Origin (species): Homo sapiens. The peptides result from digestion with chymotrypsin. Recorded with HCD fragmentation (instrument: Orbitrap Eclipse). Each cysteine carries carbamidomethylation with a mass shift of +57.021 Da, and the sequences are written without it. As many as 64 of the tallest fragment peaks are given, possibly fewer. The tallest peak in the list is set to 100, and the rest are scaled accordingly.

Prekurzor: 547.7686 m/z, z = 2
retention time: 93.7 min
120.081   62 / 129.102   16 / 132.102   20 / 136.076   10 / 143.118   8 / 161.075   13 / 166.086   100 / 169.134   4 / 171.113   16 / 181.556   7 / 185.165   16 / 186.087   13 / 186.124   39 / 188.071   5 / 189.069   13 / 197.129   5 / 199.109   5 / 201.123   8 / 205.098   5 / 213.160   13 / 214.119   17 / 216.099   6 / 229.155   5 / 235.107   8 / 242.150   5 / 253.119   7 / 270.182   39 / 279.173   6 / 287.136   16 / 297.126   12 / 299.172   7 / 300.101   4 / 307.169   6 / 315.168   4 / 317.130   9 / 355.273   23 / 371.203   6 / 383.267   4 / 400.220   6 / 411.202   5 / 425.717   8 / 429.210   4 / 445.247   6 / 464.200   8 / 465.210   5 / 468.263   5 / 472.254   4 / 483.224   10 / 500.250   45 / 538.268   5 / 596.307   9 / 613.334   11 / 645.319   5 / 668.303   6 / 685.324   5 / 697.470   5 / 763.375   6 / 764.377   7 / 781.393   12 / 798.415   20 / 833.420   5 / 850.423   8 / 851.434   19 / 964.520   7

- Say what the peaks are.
  166.086 (y1) | 297.126 (y2) | 214.119 (b2) | 315.168 (b3) | 429.210 (b4) | 500.250 (b5) | 613.334 (b6) | 798.415 (b8) | 464.200 (y4-H2O) | 411.202 (b4-H2O) | 483.224 (b5-NH3) | 596.307 (b6-NH3) | 781.393 (b8-NH3) | 186.124 (a2) | 472.254 (a5) | 161.075 (GM-CO internal) | 186.087 (NA internal) | 189.069 (GM internal) | 201.123 (VT internal) | 216.099 (TN internal) | 242.150 (IQ internal) | 287.136 (TNA internal) | 299.172 (NAI internal) | 317.130 (QGM internal) | 400.220 (TNAI internal) | 120.081 (imm. F)

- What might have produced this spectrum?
  NVTNAIQGMF
Probability correct: 99%